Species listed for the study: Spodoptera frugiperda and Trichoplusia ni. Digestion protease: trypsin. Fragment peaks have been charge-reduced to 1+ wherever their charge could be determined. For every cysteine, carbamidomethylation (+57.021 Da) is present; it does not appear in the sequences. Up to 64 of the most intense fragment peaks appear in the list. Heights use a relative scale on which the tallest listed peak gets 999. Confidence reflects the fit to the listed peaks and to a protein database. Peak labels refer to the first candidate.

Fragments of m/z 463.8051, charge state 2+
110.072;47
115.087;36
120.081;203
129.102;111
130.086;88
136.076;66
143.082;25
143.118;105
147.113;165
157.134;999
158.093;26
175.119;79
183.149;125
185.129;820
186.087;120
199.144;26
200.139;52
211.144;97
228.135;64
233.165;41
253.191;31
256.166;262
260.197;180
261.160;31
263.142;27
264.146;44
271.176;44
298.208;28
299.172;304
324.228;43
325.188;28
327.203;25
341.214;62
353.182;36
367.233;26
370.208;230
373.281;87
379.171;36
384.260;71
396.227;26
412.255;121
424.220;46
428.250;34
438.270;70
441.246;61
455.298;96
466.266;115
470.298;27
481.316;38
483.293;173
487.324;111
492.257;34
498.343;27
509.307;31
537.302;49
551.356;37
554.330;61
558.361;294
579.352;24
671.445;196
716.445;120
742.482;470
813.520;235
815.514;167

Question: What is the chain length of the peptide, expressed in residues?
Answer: Length: 9 residues.

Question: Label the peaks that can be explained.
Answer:
147.113 → y1 +K
260.197 → y2 +L
373.281 → y3 +I
487.324 → y4 +N
558.361 → y5 +A
671.445 → y6 +L
742.482 → y7 +A
813.520 → y8 +A
185.129 → b2 +LA
256.166 → b3 +A
554.330 → b6 +LAN
129.102 → y1-H2O
130.086 → y1-NH3
470.298 → y4-NH3
537.302 → b6-NH3
157.134 → a2
115.087 → int. AA-CO
143.082 → int. AA
158.093 → int. AN-CO
186.087 → int. AN
200.139 → int. NI-CO
228.135 → int. NI
299.172 → int. LAN
327.203 → int. AALA
370.208 → int. ALAN
412.255 → int. LANI

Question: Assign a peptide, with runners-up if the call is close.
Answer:
* LAALANILK - 0.99

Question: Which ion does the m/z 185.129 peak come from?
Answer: The peak at m/z 185.129 is the ion b2, which here means the first 2 residues (LA), charge 1+.

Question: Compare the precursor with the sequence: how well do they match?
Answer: Against the calculated m/z of 463.8053, the error is -0.4 ppm.